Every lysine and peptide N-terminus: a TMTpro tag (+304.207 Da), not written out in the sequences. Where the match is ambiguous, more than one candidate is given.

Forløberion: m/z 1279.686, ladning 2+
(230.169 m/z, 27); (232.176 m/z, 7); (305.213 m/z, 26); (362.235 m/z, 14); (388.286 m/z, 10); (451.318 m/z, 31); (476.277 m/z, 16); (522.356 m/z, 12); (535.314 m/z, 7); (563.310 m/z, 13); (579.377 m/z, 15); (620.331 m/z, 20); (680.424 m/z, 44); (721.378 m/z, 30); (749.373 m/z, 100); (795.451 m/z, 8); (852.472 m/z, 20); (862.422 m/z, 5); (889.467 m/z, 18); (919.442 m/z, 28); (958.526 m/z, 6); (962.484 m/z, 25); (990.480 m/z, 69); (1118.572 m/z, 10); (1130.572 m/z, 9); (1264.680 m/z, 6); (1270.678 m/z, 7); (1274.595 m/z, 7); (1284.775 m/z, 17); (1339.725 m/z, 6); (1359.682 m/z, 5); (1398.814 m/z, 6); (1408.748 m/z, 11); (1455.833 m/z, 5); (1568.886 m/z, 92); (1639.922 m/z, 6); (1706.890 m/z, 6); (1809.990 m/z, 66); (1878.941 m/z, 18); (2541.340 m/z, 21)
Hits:
- GNSGEP[+15.9949]GAP[+15.9949]GNKGDTGAK (0.90)
Elemental formula: C88[13C]21H179N25[15N]6O38 | Theoretical neutral mass: 2557.3554 Da | Intensity explained: 86% | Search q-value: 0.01 | Order not fixed by the main ion series: none
Identified fragments:
  305.213 intact tag
  362.235 b1
  451.318 y1
  476.277 b2
  522.356 y2
  535.314 a3
  563.310 b3
  579.377 y3
  620.331 b4
  680.424 y4
  721.378 a5
  749.373 b5
  795.451 y5
  852.472 y6
  862.422 b6
  889.467 internal-P[+15.9949]GNKGD
  919.442 b7
  962.484 a8
  990.480 b8
  1270.678 precursor-H2O²⁺
  1274.595 b11
  1284.775 y7
  1398.814 y8
  1455.833 y9
  1568.886 y10
  1639.922 y11
  1706.890 b12
  1809.990 y13
  1878.941 b14

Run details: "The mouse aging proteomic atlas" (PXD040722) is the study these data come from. The origin of the sample is Mus musculus. The sample: strain: C57BL/6J; genotype: wild type; mixed in run: ages 6, 15, 24 and 30 months. The proteins were cleaved with trypsin. Mass spectrometer used: Orbitrap Fusion Lumos.